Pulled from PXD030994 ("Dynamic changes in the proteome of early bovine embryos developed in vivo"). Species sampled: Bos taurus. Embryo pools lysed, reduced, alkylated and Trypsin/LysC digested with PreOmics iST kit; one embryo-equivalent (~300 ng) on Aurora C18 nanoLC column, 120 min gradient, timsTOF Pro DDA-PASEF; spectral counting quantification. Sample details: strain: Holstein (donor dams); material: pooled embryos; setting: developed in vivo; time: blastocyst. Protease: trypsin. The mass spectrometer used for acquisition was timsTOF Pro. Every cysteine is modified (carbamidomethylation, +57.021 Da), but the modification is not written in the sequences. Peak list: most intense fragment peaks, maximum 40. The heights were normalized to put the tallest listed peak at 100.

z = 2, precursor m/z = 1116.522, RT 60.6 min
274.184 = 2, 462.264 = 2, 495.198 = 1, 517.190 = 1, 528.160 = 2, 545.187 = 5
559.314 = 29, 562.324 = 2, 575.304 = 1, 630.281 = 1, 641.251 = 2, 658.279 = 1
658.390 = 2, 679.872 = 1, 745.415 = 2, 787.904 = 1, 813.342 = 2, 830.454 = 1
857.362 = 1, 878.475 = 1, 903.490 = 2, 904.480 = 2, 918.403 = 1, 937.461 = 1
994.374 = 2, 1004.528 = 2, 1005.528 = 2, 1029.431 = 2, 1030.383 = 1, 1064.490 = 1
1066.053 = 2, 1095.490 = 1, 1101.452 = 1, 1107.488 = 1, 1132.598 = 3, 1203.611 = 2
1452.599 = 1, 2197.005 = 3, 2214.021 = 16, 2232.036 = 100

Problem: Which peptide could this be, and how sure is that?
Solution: QDDWLDQQAQTSASVPTSVR
Estimated confidence: almost certain, 99%

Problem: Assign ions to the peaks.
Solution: 2232.036 [precursor]; 559.314 [y5]; 545.187 [b4]; 1132.598 [y11]; 658.390 [y6]; 745.415 [y7]; 462.264 [y4]; 274.184 [y2]; 1029.431 [b8]; 528.160 [b4-NH3]; 641.251 [b5-NH3]; 1004.528 [y10]; 1005.528 [y10 isotope]; 1203.611 [y12]; 903.490 [y9]; 787.904 [y15 2+]; 937.461 [y17 2+]; 658.279 [b5]; 630.281 [a5]

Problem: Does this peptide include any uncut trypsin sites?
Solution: Zero missed sites.

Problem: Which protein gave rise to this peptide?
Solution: Sex hormone-binding globulin (SHBG, F6PWN7), residues 219 to 238.

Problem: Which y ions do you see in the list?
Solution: y2, y4, y5, y6, y7, y9, y10, y11, y12, y15 and y17.